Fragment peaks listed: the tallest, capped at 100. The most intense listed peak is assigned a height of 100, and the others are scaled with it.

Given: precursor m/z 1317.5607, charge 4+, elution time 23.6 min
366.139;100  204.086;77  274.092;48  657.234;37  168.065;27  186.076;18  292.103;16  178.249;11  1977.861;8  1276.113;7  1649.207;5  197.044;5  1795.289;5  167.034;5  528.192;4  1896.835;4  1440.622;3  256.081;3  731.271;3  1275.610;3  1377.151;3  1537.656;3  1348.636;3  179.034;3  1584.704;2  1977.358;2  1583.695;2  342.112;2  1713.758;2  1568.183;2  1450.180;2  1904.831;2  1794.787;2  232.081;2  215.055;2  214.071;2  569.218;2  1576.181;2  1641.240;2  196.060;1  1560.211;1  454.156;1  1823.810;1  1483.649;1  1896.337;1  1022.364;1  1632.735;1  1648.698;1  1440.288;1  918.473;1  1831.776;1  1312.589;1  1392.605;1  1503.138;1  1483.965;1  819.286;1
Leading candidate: no reliable match
Neutral mass: 5266.214 Da

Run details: The sample comes from Homo sapiens. The sample: material: blood plasma IgG; clinical group: healthy control. The proteins underwent trypsin digestion. Acquisition: HCD on Orbitrap Fusion Lumos.